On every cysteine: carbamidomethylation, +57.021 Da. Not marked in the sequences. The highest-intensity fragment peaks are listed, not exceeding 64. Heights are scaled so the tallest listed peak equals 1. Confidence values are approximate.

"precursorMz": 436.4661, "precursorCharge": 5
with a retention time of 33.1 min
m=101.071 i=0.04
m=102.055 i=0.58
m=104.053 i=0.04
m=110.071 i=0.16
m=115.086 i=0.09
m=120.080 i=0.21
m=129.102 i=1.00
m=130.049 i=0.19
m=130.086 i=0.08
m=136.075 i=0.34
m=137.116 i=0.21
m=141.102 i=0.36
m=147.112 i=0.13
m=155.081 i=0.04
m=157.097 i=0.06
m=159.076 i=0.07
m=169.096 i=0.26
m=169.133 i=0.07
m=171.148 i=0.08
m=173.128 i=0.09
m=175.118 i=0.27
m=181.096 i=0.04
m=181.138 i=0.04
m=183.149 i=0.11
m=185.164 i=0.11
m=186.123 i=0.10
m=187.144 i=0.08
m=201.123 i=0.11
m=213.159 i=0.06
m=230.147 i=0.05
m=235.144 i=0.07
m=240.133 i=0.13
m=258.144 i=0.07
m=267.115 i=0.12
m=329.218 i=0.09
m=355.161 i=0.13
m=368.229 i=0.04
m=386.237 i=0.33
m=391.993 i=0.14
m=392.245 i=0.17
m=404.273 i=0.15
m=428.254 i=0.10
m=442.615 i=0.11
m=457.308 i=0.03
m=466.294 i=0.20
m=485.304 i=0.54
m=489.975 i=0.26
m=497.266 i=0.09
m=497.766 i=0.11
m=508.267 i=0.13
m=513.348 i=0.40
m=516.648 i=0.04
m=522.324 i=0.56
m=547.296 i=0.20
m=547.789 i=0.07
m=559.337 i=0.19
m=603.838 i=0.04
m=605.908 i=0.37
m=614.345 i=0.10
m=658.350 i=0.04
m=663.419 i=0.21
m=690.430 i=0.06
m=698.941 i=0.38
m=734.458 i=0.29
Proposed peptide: KTVGVEPAADGKGVVVVIKRR (0.99)
Modifications: none
Error: -3.1 ppm
Matched intensity: 68%
Cleavages seen: 11 of 20
Species: Homo sapiens
Neutral mass: 2177.294 Da
Order taken from the database: K1-T2, G11-K12, G13-R20
Marked peaks:
129.102: internal VG-CO
102.055: imm. E
522.324: y15+++
485.304: b5
513.348: y9++
698.941: y13++
605.908: y11++
141.102: internal PA-CO
386.237: b4
734.458: y14++
175.118: y1
489.975: y14+++
169.096: internal PA
663.419: y12++
466.294: y13+++
404.273: y11+++
355.161: internal PAAD
240.133: internal PAA
185.164: internal VI-CO
201.123: internal TV
442.615: y12+++
186.123: internal GK
614.345: b6
329.218: b3
173.128: internal TV-CO
258.144: internal TVG
157.097: internal VG
690.430: y13-NH3++
213.159: internal VI
230.147: b2
368.229: b4-H2O
457.308: a5

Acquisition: Sample: Homo sapiens. Experimental condition: material: cell lysate; method: SILAC, Q Exactive; silac pair: MCF-10A vs MCF-7. The enzyme used for digestion was trypsin. Fragmentation mode: HCD.